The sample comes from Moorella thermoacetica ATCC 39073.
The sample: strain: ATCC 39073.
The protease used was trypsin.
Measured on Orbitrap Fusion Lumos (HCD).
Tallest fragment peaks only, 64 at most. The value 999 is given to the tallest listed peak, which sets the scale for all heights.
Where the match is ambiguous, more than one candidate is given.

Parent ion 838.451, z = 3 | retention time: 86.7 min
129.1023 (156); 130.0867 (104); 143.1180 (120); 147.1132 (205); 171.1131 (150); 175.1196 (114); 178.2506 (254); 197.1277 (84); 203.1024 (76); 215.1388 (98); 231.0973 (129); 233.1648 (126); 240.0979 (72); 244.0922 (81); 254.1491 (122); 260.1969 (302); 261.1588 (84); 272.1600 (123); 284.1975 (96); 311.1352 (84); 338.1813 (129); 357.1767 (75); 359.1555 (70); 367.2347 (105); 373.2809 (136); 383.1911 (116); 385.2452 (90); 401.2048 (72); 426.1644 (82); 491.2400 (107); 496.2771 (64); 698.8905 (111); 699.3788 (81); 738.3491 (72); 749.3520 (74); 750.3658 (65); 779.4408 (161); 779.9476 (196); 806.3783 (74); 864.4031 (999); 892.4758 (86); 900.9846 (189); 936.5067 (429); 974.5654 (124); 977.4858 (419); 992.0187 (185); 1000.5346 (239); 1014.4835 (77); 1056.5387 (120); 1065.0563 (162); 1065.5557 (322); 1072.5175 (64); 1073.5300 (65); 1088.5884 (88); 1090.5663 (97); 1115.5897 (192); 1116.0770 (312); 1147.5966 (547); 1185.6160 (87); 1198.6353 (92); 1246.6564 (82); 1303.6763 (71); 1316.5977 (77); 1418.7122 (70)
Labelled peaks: y1 (147.1132), y2 (260.1969), y3 (373.2809), y8 (974.5654), y13^2 (779.4408), y15^2 (900.9846), y16^2 (936.5067), y17^2 (1000.5346), y18^2 (1065.0563), y19^2 (1115.5897), b2 (171.1131), b3 (284.1975), b4 (385.2452), y1-H2O (129.1023), y1-NH3 (130.0867), y15-NH3^2 (892.4758), y17-NH3^2 (992.0187), y18-NH3^2 (1056.5387), b4-H2O (367.2347), b5-H2O (496.2771), a2 (143.1180), int. GLT-H2O (254.1491), int. GLT (272.1600), int. QDL (357.1767), int. TEQ (359.1555), int. GLTE (401.2048), y13^2+i (779.9476), y18^2+i (1065.5557)
Interpretation: LGLTEQAQDLENARPYNNLLLK
Estimated probability: 0.99
Modified residues: none; Elemental formula: C110H181N31O36; Calculated monoisotopic mass: 2512.3286 Da; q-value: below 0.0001; Taxon: Moorella thermoacetica; Neutral mass: 2512.331 Da
Further peaks fit a co-eluting peptide: SGNDGVGLLPFEGQMR, 2+, precursor 838.91. Ions: y1 (175.1196), y4 (491.2400), y7 (864.4031), y8 (977.4858), y9 (1090.5663), y10 (1147.5966), y11 (1246.6564), y12 (1303.6763), y13 (1418.7122)